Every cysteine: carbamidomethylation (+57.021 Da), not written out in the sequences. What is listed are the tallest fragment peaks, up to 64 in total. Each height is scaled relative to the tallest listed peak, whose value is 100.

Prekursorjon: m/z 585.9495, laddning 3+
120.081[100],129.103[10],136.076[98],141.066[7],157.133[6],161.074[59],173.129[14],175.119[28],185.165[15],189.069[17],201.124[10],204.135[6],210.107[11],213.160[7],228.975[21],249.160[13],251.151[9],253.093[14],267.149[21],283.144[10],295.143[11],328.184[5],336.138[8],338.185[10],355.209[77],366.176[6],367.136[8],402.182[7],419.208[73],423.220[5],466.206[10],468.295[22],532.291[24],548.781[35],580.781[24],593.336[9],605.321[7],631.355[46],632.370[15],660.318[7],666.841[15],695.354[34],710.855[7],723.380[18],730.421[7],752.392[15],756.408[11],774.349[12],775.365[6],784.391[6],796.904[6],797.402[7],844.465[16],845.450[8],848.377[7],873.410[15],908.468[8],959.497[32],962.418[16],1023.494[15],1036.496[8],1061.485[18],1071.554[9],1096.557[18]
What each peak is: [(175.119, "y1 +R"), (419.208, "y3 +PM(+15.99)"), (210.107, "y3 2+"), (532.291, "y4 +I"), (695.354, "y5 +Y"), (908.468, "y7 +NV"), (1023.494, "y8 +D"), (580.781, "y9 2+ +H"), (710.855, "y11 2+ +FI"), (784.391, "y12 2+ +F"), (189.069, "b2 +GM"), (336.138, "b3 +F"), (848.377, "b7"), (962.418, "b8 +N"), (1061.485, "b9 +V"), (355.209, "y3-CH4SO"), (402.182, "y3-NH3"), (468.295, "y4-CH4SO"), (631.355, "y5-CH4SO"), (730.421, "y6-CH4SO"), (844.465, "y7-CH4SO"), (959.497, "y8-CH4SO"), (1096.557, "y9-CH4SO"), (548.781, "y9-CH4SO 2+"), (752.392, "y12-CH4SO 2+"), (660.318, "b11-H2O 2+"), (161.074, "a2"), (251.151, "int(IH)"), (253.093, "int(HD)"), (267.149, "int(FF-CO)"), (295.143, "int(FF)"), (366.176, "int(IHD)"), (367.136, "int(HDN)"), (466.206, "int(HDNV)"), (120.081, "F immonium"), (136.076, "Y immonium")]
Candidate sequences: {"GMFFIHDNVYIPM(+15.99)R": "99%"}
Molecular formula: C81H118N20O20S2
Precursor mass error: -0.3 ppm
Cleavages seen: 10 of 13
Order not fixed by the main ion series: G1-M2, F4-I5, P12-M13

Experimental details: Experimental condition: organism: Metallosphaera javensis and Candidatus Micrarchaeota ARM-1; material: whole cells; treatment: co-culture with symbiont ARM-1. Proteins were subjected to digestion with trypsin. Mass spectrometer Orbitrap Exploris 480, fragmentation HCD.